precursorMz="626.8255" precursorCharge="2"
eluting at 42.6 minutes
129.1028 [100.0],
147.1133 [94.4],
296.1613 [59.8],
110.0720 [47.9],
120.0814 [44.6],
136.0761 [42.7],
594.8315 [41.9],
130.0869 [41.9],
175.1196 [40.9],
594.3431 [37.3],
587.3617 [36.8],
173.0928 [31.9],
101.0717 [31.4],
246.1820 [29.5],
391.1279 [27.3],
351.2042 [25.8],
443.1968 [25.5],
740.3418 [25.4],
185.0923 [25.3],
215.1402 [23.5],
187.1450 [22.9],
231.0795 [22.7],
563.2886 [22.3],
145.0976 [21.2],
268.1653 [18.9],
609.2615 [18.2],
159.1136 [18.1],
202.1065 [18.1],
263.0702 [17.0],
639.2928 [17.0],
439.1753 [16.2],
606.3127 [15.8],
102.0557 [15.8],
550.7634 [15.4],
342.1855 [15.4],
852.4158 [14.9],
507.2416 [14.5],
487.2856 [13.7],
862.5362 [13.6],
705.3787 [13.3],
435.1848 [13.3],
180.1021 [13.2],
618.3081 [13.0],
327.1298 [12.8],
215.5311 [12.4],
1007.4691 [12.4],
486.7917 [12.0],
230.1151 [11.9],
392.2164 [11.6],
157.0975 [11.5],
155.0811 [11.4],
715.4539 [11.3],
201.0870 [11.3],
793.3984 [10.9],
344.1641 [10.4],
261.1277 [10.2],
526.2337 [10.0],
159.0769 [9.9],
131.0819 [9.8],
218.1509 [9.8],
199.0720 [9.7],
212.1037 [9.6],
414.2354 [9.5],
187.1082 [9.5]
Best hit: M(+15.99)DQFKPMLVK, 0.99
Mods: oxidation on M1; Calculated monoisotopic mass: 1251.6356 Da; Share of listed intensity explained: 39%; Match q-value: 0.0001; Observed mass: 1251.636 Da; Order not shown by the fragments: M1-D2, P6-L8
Assignments:
101.0717 immonium Q
120.0814 immonium F
129.1028 y1-H2O
130.0869 y1-NH3
147.1133 y1
199.0720 b2-CH4SO
246.1820 y2
263.0702 b2
327.1298 b3-CH4SO
342.1855 PML internal
391.1279 b3
487.2856 y8-NH3++
587.3617 y5
594.8315 parent-CH4SO++
618.3081 parent-NH3++
715.4539 y6
862.5362 y7
1007.4691 b8

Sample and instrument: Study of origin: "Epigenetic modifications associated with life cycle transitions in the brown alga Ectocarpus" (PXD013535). Sample source (organism): Ectocarpus siliculosus. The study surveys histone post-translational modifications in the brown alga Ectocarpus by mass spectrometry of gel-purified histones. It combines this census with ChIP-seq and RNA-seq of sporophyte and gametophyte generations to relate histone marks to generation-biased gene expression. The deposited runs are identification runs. Experimental condition: strain: Ec32; material: histones from isolated nuclei; extract: acid-extracted histones, SDS-PAGE gel band, protease digest. Proteins were digested with trypsin. Acquired on Q Exactive HF-X with HCD.